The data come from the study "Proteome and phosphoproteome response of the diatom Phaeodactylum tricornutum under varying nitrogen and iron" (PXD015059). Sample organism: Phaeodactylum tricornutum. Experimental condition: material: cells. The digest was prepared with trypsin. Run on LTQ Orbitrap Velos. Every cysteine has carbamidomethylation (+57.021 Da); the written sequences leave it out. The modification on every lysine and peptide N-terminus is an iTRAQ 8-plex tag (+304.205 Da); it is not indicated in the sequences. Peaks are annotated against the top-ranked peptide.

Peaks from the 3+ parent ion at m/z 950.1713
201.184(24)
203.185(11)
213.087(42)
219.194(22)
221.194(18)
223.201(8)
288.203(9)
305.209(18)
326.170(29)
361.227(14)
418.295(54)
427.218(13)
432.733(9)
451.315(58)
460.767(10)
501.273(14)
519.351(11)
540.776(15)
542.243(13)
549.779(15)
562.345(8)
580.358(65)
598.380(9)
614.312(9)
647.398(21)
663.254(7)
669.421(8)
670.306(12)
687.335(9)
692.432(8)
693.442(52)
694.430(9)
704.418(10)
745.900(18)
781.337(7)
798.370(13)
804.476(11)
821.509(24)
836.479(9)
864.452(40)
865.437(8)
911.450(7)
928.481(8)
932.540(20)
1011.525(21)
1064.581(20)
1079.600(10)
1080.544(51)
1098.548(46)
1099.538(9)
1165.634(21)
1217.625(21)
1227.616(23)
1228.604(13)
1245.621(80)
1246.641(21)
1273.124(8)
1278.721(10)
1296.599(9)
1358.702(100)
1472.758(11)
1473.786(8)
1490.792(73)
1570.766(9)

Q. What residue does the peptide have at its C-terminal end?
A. Lysine (K)

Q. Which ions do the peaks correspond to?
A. {"PD internal": 213.09, "intact tag": 305.21, "LPD internal": 326.17, "b1": 418.30, "PDLT internal": 427.22, "y1": 451.32, "b2": 519.35, "PDLTD internal": 542.24, "y2-H2O": 562.35, "y2": 580.36, "b3": 647.40, "PDLTDQ internal": 670.31, "y3": 693.44, "b4": 704.42, "y10 2+": 745.90, "y4-NH3": 804.48, "y4": 821.51, "b5": 864.45, "y5-NH3": 932.54, "b6": 1011.53, "y6": 1064.58, "b7-H2O": 1080.54, "b7": 1098.55, "y7": 1165.63, "a8": 1217.63, "b8-H2O": 1227.62, "b8-NH3": 1228.60, "b8": 1245.62, "y8": 1278.72, "b9": 1358.70, "y10-NH3": 1473.79, "y10": 1490.79, "b11": 1570.77}

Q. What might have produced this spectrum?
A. LTQGCFSFLPDLTDQQIEK
Match confidence: confident

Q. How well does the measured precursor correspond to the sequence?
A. The theoretical m/z is 950.1719, which gives an error of -0.6 ppm.

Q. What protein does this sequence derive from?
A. Multifunctional fusion protein (rbcS, Q9TK51), residues 3 to 21.

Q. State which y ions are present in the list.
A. y1, y2, y3, y4, y6, y7, y8 and y10.